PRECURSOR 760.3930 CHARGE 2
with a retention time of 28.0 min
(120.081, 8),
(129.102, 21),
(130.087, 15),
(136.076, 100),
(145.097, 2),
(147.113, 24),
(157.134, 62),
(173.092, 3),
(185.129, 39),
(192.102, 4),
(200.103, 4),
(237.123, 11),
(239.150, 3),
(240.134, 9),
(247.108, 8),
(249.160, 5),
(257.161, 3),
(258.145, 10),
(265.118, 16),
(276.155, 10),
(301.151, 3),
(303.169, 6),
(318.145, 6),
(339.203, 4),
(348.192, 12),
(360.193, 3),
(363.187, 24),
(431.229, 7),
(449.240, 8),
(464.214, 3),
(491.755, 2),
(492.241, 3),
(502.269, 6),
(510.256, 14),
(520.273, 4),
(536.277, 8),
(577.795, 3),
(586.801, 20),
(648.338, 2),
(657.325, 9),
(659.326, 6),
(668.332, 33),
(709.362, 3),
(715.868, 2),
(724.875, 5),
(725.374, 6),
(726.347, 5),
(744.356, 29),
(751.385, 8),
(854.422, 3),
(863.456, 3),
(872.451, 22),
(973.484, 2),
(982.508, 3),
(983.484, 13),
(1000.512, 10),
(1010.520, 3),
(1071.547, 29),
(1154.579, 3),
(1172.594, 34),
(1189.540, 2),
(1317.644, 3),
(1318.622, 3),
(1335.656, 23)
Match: ALYTAQKSFFSEK
Match confidence: secure
Next best: none close
Chemical formula: C71H106N16O21 | Explained intensity: 93% | Bond coverage: 12 of 12 | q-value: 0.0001 | Organism: Myxococcus xanthus | Measured neutral mass: 1518.771 Da
Ions assigned: 120.081 -> immonium F, 129.102 -> y_1-H2O+, 130.087 -> y_1-NH3+, 136.076 -> immonium Y, 145.097 -> internal-TA-CO, 147.113 -> y_1+, 157.134 -> a_2+, 173.092 -> internal-TA, 185.129 -> b_2+, 200.103 -> internal-AQ, 237.123 -> internal-YT-CO, 247.108 -> internal-YT-H2O, 257.161 -> internal-QK, 258.145 -> y_2-H2O+, 265.118 -> internal-YT, 276.155 -> y_2+, 301.151 -> internal-TAQ, 348.192 -> b_3+, 363.187 -> y_3+, 431.229 -> b_4-H2O+, 449.240 -> b_4+, 464.214 -> internal-YTAQ, 491.755 -> y_8-H2O++, 492.241 -> y_4-H2O+, 502.269 -> b_5-H2O+, 510.256 -> y_4+, 520.273 -> b_5+, 536.277 -> y_9++, 577.795 -> y_10-H2O++, 586.801 -> y_10++, 648.338 -> b_6+, 657.325 -> y_5+, 659.326 -> y_11-H2O++, 668.332 -> y_11++, 715.868 -> y_12-H2O++, 724.875 -> y_12++, 725.374 -> y_12++ iso1, 726.347 -> y_6-H2O+, 744.356 -> y_6+, 751.385 -> p-H2O++, 863.456 -> b_8+, 872.451 -> y_7+, 982.508 -> y_8-H2O+, 983.484 -> y_8-NH3+, 1000.512 -> y_8+, 1071.547 -> y_9+, 1154.579 -> y_10-H2O+, 1172.594 -> y_10+, 1317.644 -> y_11-H2O+, 1318.622 -> y_11-NH3+, 1335.656 -> y_11+

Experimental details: Source species: Myxococcus xanthus DK 1622. Digestion was done with trypsin. Mass spectrometer used: Q Exactive.